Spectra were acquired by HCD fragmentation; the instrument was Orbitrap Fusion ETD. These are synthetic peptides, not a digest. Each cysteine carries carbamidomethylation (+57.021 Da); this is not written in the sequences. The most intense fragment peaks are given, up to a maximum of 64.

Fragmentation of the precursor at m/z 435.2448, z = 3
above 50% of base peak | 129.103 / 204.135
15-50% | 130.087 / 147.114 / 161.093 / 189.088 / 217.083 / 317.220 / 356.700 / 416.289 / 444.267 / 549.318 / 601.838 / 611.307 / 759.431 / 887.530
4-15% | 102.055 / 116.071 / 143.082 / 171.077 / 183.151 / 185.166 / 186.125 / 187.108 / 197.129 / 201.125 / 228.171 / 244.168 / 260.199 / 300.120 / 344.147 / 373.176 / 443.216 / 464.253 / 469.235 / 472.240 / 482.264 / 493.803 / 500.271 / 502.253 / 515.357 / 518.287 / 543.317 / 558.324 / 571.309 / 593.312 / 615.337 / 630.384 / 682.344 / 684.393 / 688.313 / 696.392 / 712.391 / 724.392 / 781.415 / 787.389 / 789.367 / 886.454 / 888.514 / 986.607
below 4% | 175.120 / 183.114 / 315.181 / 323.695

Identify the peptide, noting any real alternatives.
TSEVKEDVVLGK
Conf.: very high, 99%

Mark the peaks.
102.055: imm(E); 129.103: y1-H2O; 130.087: y1-NH3; 147.114: y1; 161.093: a2; 171.077: b2-H2O; 186.125: y2-H2O; 187.108: y2-NH3; 189.088: b2; 204.135: y2; 217.083: SE internal; 228.171: VK internal; 300.120: b3-H2O; 317.220: y3; 344.147: EDV internal; 373.176: KED internal; 416.289: y4; 443.216: EDVV internal; 444.267: y8++; 472.240: VKED internal; 493.803: y9++; 515.357: y5; 549.318: y10-H2O++; 558.324: y10++; 601.838: y11++; 630.384: y6; 759.431: y7; 789.367: b7; 887.530: y8

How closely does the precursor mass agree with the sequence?
Error +7.3 ppm vs. calculated m/z 435.2416.